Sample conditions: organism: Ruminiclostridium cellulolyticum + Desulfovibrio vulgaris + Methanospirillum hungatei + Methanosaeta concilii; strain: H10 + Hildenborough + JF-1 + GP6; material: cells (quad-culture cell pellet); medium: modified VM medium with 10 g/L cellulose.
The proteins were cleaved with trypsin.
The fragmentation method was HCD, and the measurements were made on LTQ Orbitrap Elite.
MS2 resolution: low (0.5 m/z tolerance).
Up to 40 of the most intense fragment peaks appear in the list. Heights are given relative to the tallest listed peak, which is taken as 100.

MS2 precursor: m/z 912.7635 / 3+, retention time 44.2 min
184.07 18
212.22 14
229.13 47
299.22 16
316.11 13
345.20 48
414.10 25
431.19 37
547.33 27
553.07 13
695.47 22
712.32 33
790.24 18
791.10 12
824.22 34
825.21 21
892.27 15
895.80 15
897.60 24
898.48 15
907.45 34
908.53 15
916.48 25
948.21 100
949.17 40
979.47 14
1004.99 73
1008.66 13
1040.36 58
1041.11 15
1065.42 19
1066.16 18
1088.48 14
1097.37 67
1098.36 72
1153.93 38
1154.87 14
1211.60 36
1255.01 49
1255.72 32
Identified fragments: y3 +PTK at 345.20; y5 +SD at 547.33; y9 at 979.47; y13 2+ at 695.47; y16 2+ +GSL at 824.22; y17 2+ +M[Oxidation] at 897.60; y18 2+ +T at 948.21; y19 2+ +I at 1004.99; y20 2+ +A at 1040.36; y21 2+ +N at 1097.37; y22 2+ +I at 1153.93; y24 2+ +SD at 1255.01; b2 +NN at 229.13; b3 +S at 316.11; b4 +D at 431.19; b2-NH3 at 212.22; b3-NH3 at 299.22; b4-NH3 at 414.10; b7-NH3 at 712.32
Suggested sequence: NNSDINAITM[Oxidation]GSLTTHAAFVDSDPTK (almost certain, 99%)
Modifications: oxidation on M10 | Molecular formula: C114H182N32O44S | Explained intensity: 61% | Cleavages seen: 13 of 25 | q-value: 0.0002 | Organism: Ruminiclostridium cellulolyticum | Residues whose order the peaks leave open: G11-L13, T14-A17, A18-D21, S22-D23, P24-K26